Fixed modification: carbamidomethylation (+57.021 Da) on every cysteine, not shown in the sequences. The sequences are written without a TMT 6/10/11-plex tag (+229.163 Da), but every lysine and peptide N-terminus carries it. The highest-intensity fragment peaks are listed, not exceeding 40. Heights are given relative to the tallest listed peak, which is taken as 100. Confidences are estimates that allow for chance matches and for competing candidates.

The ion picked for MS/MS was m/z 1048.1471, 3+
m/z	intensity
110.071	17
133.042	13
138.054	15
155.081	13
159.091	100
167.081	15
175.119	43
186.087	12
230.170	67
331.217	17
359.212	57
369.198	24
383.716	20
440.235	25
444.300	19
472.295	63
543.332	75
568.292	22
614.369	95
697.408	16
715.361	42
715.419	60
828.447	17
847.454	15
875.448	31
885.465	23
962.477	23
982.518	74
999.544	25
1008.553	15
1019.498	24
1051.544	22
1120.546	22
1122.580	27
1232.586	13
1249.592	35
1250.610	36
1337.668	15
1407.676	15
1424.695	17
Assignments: y1 +R = 175.119 | y3 +GH = 369.198 | y4 +A = 440.235 | y5 +Q = 568.292 | y6 +F = 715.361 | y7 +L = 828.447 | y8 +G = 885.465 | y9 +P = 982.518 | b1 +E = 359.212 | b2 +I = 472.295 | b3 +A = 543.332 | b4 +A = 614.369 | b5 +T = 715.419 | b6 +C = 875.448 | b7 +S = 962.477 | b8 +G = 1019.498 | b9 +T = 1120.546 | b10 +E = 1249.592 | y10-H3PO4 = 1051.544 | y11-H3PO4 = 1122.580 | y14-H3PO4 = 1337.668 | y15-H3PO4 = 1424.695 | b5-H2O = 697.408 | a1 = 331.217 | a2 = 444.300 | a6 = 847.454 | internal PG = 155.081 | internal GQ = 186.087 | imm H = 110.071 | imm C(cam) = 133.042 | imm W = 159.091 | cleaved tag = 230.170
Peptide: EIAATCSGTEWGQSSGAAS[Phospho]PGLFQAGHR
Assignment confidence: 99%
Close rivals: none close
Mods: phosphorylation on S19; Chemical formula: C127[13C]4H202N38[15N]O47PS; Calculated monoisotopic mass: 3141.4178 Da; Share of listed intensity explained: 88%; Cleavages seen: 18 of 27; From protein: Protein numb homolog (NUMB, P49757); Organism: Homo sapiens; Neutral mass: 3141.419 Da

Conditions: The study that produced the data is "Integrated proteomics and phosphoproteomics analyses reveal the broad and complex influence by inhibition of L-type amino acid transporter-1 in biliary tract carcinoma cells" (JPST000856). Species sampled: Homo sapiens. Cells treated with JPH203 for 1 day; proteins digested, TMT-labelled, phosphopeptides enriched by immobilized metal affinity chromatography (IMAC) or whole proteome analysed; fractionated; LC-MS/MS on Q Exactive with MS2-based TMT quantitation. Experimental condition: strain: HuCCT1; material: biliary tract cancer cells; extract: IMAC phosphopeptide enrichment. The digest was prepared with trypsin. Source instrument: Q Exactive.